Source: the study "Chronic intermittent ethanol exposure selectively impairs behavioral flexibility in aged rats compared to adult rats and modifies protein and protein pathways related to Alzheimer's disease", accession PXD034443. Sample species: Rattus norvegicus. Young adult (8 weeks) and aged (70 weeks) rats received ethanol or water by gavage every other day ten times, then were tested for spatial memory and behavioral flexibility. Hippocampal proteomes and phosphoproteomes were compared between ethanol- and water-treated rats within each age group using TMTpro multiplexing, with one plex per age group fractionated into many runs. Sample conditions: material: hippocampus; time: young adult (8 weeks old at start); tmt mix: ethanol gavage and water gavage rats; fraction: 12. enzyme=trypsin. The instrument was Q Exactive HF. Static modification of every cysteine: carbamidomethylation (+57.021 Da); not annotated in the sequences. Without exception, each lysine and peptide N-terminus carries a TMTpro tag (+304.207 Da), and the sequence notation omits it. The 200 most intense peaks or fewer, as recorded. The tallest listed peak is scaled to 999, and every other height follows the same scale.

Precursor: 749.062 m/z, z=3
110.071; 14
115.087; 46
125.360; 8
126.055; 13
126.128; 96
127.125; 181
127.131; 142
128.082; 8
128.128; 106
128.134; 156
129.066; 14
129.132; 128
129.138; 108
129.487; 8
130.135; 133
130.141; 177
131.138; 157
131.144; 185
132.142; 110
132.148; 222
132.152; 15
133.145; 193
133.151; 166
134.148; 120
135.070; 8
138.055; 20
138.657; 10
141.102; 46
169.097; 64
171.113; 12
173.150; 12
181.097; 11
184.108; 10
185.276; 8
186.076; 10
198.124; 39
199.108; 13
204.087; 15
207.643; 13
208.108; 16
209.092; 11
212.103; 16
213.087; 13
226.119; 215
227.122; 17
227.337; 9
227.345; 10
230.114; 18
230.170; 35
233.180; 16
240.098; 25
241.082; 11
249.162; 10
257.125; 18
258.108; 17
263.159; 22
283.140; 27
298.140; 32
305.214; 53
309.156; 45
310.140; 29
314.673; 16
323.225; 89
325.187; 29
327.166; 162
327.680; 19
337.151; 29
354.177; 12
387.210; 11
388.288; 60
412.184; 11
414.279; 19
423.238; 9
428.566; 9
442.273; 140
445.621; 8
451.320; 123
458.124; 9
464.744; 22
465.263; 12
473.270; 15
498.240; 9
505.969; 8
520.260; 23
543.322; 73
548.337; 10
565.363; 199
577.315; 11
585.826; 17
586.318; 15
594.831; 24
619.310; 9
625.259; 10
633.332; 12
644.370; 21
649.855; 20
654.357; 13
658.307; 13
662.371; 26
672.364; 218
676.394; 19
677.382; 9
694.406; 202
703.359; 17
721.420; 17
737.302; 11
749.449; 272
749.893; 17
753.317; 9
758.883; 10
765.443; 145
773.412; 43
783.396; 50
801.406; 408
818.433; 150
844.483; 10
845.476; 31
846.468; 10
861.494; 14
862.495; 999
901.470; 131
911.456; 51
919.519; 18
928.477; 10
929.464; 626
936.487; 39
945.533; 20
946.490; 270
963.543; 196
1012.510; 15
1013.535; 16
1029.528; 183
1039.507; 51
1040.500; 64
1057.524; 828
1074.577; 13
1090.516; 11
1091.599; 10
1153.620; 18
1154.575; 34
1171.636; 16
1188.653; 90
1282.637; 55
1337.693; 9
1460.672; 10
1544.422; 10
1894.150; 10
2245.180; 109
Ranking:
1. HTEEQQPQTPAENK	99%
Chemical formula: C83[13C]14H155N23[15N]4O33; Monoisotopic mass: 2244.1632 Da; Intensity explained: 83%; Backbone bonds with an ion: 13 of 13; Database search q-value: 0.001; Organism: Rattus norvegicus; Precursor neutral mass: 2244.164 Da; Cleavage: one end was not made by the enzyme; Residues whose order the peaks leave open: none
Peak annotations: 862.50 y5, 1057.52 b6, 929.46 b5, 801.41 b4, 132.15 tag reporter, 672.36 b3, 226.12 int QP, 694.41 y3, 565.36 y2, 963.54 y6, 133.15 tag reporter, 131.14 tag reporter, 1029.53 a6, 127.13 tag reporter, 130.14 tag reporter, 133.15 tag reporter, 327.17 int PQT, 131.14 tag reporter, 128.13 tag reporter, 765.44 y4, 127.13 tag reporter, 442.27 b1, 130.14 tag reporter, 901.47 a5, 129.13 tag reporter, 451.32 y1, 134.15 tag reporter, 132.14 tag reporter, 2245.18 precursor, 129.14 tag reporter, 128.13 tag reporter, 126.13 tag reporter, 1188.65 y8, 543.32 b2, 1040.50 b6-NH3, 169.10 int PA, 1282.64 b8, 305.21 tag ion, 911.46 b5-H2O, 1039.51 b6-H2O, 783.40 b4-H2O, 141.10 int PA-CO, 309.16 int PQT-H2O, 773.41 a4, 198.12 int QP-CO, 1154.58 b7, 298.14 int PAE, 845.48 y5-NH3, 240.10 int EQ-H2O, 594.83 y8(2+), 520.26 b6-H2O(2+), 263.16 b2-H2O(2+), 644.37 a3, 945.53 y6-H2O, 649.86 y9-H2O(2+), 676.39 y3-H2O, 327.68 b3-H2O(2+), 414.28 a1, 257.13 int QQ, 230.11 int QT, 227.12 int QP M+1, 258.11 int EQ, 585.83 y8-H2O(2+), 1171.64 y8-NH3, 212.10 int QT-H2O, 473.27 y6-H2O(2+), 586.32 y8-NH3(2+), 132.15 tag reporter, 110.07 immonium H, 1074.58 y7-NH3, 654.36 b3-H2O, 199.11 int TP, 354.18 int QQP, 171.11 int TP-CO, 181.10 int TP-H2O, 412.18 int PAEN, 1091.60 y7, 548.34 y2-NH3, 844.48 y5-H2O, 423.24 y5-NH3(2+), 677.38 y3-NH3